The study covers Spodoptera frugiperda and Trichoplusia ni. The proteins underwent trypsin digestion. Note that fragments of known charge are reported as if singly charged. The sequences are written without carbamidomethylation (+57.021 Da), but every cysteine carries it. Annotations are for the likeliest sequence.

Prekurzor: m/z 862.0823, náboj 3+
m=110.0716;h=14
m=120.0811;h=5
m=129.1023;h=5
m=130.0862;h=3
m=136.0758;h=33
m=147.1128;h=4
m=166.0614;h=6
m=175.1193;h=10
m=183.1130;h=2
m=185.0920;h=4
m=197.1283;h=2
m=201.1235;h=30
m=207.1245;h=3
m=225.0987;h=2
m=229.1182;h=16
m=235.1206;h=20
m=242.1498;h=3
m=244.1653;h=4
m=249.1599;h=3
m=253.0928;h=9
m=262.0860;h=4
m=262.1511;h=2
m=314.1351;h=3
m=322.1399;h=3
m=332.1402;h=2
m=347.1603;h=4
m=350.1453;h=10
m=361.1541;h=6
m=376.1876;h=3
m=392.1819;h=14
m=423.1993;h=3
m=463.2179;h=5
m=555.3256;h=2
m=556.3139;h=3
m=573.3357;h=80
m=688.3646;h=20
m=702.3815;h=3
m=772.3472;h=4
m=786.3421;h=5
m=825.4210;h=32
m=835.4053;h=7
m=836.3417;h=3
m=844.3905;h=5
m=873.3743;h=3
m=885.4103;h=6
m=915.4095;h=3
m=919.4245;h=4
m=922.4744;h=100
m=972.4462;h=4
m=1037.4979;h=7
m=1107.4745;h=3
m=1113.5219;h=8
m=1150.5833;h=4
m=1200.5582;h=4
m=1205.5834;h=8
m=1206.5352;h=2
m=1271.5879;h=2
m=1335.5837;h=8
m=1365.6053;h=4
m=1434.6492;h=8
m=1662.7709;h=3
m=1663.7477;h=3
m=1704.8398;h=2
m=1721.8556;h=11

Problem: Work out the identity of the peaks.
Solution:
  175.1193 y1
  262.1511 y2
  573.3357 y5
  688.3646 y6
  825.4210 y7
  922.4744 y8
  1037.4979 y9
  1150.5833 y10
  229.1182 b2
  392.1819 b3
  463.2179 b4
  885.4103 b8
  972.4462 b9
  1206.5352 b11
  1335.5837 b12
  1434.6492 b13
  1662.7709 b15
  555.3256 y5-H2O
  556.3139 y5-NH3
  201.1235 a2
  185.0920 internal SP
  207.1245 internal PH-CO
  225.0987 internal HS
  235.1206 internal PH
  253.0928 internal HD
  314.1351 internal DPT
  322.1399 internal YAS
  350.1453 internal DPH
  376.1876 internal FEV
  423.1993 internal SPTH
  110.0716 imm(H)
  120.0811 imm(F)
  136.0758 imm(Y)

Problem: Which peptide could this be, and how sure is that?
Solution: DIYASPTHSSFEVLDPHDPTLSR [secure]